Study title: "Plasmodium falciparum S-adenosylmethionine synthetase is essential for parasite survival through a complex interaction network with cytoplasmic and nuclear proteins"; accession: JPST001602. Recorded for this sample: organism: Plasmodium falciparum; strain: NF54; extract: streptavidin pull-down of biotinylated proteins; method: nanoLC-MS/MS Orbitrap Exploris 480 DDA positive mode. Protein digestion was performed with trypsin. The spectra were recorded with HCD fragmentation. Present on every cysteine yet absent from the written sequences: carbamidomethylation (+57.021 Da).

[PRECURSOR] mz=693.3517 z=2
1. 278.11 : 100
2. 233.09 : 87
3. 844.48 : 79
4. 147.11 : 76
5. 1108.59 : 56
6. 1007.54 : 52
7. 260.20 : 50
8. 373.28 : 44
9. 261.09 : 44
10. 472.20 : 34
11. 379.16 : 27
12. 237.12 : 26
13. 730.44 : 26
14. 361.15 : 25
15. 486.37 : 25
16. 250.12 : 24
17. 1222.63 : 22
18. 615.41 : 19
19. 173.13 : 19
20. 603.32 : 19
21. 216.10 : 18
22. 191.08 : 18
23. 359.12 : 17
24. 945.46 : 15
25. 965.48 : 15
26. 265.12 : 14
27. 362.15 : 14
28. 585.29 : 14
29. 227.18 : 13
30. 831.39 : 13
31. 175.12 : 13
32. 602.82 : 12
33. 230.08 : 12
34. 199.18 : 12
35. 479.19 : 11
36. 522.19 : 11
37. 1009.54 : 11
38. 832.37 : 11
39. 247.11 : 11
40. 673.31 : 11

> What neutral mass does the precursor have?
1384.689 Da, i.e. (m/z − 1.00728) × 2.

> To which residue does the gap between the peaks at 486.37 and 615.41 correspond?
Gap: 129.04 | Match: glutamate (E) | Residue mass: 129.04

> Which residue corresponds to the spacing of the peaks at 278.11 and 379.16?
Difference 101.05, in line with threonine (T) (residue mass 101.05).

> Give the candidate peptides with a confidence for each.
YNTYNDEILLK - high

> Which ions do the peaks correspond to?
y1+ +K (147.11), y2+ +L (260.20), y3+ +L (373.28), y4+ +I (486.37), y5+ +E (615.41), y6+ +D (730.44), y7+ +N (844.48), y8+ +Y (1007.54), y9+ +T (1108.59), y10+ +N (1222.63), b2+ +YN (278.11), b3+ +T (379.16), y10-H2O++ (602.82), b2-NH3+ (261.09), b3-H2O+ (361.15), a2+ (250.12), IL-CO internal (199.18), NT internal (216.10), IL internal (227.18), ND internal (230.08), TY-CO internal (237.12), TY-H2O internal (247.11), TY internal (265.12), NDE internal (359.12), NDEI internal (472.20), YNDE internal (522.19), y10-H2O++ isotope (603.32)

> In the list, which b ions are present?
b2 and b3.

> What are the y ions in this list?
y1, y2, y3, y4, y5, y6, y7, y8, y9 and y10.

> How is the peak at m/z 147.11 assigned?
It is y1+ at m/z 147.11: the last residue (K), charge 1+.